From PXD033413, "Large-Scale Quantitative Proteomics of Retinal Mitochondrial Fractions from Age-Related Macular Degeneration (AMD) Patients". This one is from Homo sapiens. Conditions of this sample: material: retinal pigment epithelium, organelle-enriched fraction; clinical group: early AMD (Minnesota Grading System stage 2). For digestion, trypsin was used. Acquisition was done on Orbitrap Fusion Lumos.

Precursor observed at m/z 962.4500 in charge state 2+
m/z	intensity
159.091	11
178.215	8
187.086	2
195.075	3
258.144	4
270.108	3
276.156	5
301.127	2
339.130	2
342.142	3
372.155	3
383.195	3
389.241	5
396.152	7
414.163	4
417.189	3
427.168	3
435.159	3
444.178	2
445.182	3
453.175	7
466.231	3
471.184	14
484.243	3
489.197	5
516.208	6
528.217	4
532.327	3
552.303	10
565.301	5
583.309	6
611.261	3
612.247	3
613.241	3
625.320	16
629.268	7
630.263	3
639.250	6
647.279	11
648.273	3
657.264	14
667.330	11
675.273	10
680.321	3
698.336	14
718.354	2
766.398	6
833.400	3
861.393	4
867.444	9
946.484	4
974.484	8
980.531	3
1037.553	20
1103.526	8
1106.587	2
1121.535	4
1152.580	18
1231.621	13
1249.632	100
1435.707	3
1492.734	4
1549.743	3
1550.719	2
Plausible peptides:
#1 ETGSGGWPN(deam)GLTVDYLEK 99%
PTMs: deamidation on N9 | Calculated mass: 1922.8898 Da | Precursor mass error: -2.3 ppm | Matched intensity: 68% | Organism: Homo sapiens | Neutral mass: 1922.885 Da | Order not shown by the fragments: E1-S4, E17-K18
Fragment matches:
159.091	11	imm(W)
178.215	8	?
187.086	2	?
195.075	3	?
258.144	4	y(2)-H2O
270.108	3	b(3)-H2O
276.156	5	y(2)
301.127	2	internal-GGW
339.130	2	?
342.142	3	?
372.155	3	?
383.195	3	internal-PN(deam)GL
389.241	5	y(3)
396.152	7	?
414.163	4	b(5)-H2O
417.189	3	?
427.168	3	?
435.159	3	?
444.178	2	?
445.182	3	?
453.175	7	?
466.231	3	?
471.184	14	b(6)-H2O
484.243	3	internal-PN(deam)GLT
489.197	5	b(6)
516.208	6	?
528.217	4	?
532.327	3	?
552.303	10	y(4)
565.301	5	?
583.309	6	internal-PN(deam)GLTV
611.261	3	?
612.247	3	?
613.241	3	?
625.320	16	y(11)²⁺
629.268	7	?
630.263	3	?
639.250	6	?
647.279	11	a(7)
648.273	3	?
657.264	14	b(7)-H2O
667.330	11	y(5)
675.273	10	b(7)
680.321	3	?
698.336	14	?
718.354	2	y(12)²⁺
766.398	6	y(6)
833.400	3	?
861.393	4	?
867.444	9	y(7)
946.484	4	?
974.484	8	?
980.531	3	y(8)
1037.553	20	y(9)
1103.526	8	?
1106.587	2	?
1121.535	4	?
1152.580	18	y(10)
1231.621	13	y(11)-H2O
1249.632	100	y(11)
1435.707	3	y(12)
1492.734	4	y(13)
1549.743	3	y(14)
1550.719	2	?